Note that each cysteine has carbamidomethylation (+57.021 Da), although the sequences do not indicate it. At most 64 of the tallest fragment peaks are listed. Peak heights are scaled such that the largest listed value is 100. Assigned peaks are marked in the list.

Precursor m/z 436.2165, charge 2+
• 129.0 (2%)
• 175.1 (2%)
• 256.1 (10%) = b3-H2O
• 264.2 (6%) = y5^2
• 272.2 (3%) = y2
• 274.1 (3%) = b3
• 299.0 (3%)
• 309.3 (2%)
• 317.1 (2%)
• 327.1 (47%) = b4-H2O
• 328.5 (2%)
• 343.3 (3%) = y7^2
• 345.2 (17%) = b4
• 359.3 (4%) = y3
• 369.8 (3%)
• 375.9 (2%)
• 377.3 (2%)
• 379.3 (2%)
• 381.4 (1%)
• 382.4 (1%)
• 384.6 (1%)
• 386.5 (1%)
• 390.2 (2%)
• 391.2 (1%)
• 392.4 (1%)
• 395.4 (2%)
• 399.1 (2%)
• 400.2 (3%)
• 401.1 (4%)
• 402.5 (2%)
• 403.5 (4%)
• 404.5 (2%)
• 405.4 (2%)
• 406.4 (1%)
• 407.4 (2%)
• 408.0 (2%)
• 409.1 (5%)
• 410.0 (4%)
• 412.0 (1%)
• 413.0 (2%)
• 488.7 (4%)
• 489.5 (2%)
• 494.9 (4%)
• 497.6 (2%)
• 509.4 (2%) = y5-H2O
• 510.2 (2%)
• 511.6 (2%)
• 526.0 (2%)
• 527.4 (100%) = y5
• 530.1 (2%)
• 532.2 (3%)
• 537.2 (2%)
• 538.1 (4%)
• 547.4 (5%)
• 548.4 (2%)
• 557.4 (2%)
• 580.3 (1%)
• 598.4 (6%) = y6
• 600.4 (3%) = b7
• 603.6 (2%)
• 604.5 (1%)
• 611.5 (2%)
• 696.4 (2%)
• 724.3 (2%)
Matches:
- (fo)-SASAPASPR 0.80

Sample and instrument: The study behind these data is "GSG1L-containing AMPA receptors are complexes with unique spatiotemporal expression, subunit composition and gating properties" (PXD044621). Species: Rattus norvegicus. The proteins had been digested by trypsin. MS used: LTQ Orbitrap Elite. Expect fragment mass errors of up to 0.5 m/z.